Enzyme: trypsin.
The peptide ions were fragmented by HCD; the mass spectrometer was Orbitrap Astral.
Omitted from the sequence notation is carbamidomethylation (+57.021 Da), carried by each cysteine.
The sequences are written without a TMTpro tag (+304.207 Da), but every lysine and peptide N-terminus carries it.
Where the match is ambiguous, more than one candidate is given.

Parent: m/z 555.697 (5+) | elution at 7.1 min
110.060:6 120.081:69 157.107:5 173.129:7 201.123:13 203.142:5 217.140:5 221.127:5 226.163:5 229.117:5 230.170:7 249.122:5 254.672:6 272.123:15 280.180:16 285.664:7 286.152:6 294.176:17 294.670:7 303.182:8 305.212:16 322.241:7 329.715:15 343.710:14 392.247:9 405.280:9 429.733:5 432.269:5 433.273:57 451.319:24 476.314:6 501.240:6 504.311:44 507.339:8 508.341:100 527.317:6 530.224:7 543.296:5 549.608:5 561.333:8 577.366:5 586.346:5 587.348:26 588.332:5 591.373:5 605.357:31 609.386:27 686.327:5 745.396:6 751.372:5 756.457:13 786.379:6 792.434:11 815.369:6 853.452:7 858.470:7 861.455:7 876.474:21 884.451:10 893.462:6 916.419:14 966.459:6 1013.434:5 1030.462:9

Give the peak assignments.
y1 +K (451.32), y1++ (226.16), y2 +G (508.34), y2++ (254.67), y3 +T (609.39), y4 +F (756.46), y13++ (893.46), b1 +Q (433.27), b2 +A (504.31), b3 +T (605.36), b6 +VGD (876.47), b11++ (745.40), y3-H2O (591.37), y13-CH4SO++ (861.46), y13-H2O++ (884.45), b3-H2O (587.35), b3-NH3 (588.33), b6-H2O (858.47), a1 (405.28), a2 (476.31), a3 (577.37), internal-TV-CO (173.13), internal-TV (201.12), internal-FT-CO (221.13), internal-DI (229.12), internal-FT (249.12), internal-VGD (272.12), internal-ER (286.15), internal-NTER (501.24), internal-PGM[Oxidation]LD (530.22), imm. F (120.08), tag ion (305.21)

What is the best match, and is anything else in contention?
QATVGDINTERPGM[Oxidation]LDFTGK
Estimated probability: 0.98

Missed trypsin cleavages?
None.